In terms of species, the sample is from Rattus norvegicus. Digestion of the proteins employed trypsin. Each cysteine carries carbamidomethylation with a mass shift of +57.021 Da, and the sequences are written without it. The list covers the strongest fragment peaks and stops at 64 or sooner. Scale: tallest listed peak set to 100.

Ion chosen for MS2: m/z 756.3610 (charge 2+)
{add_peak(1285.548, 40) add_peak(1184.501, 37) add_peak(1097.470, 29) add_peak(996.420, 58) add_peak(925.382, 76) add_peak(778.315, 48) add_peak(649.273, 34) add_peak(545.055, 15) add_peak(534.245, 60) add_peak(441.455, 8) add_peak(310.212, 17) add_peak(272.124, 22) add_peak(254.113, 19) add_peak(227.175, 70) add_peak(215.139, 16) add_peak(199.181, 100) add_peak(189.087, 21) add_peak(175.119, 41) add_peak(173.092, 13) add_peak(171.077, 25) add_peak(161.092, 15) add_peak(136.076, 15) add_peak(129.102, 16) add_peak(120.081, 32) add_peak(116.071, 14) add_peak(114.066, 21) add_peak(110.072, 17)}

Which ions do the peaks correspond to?
a2+ = 199.18, y7+ = 925.38, b2+ = 227.18, y4+ = 534.25, y8+ = 996.42, y6+ = 778.32, y1+ = 175.12, y11+ = 1285.55, y10+ = 1184.50, y5+ = 649.27, Imm-F = 120.08, y9+ = 1097.47, int(TS-H2O) = 171.08, int(TS) = 189.09, b3-H2O+ = 310.21, int(LT) = 215.14, int(TS-CO) = 161.09, int(TA) = 173.09

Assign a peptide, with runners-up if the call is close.
  LLTSTAFEDCQAR (99%)

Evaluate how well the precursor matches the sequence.
Calculation gives m/z 756.3616, hence an error of -0.8 ppm.

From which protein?
Mucin-2 (Muc2, Q62635), residues 225 to 237.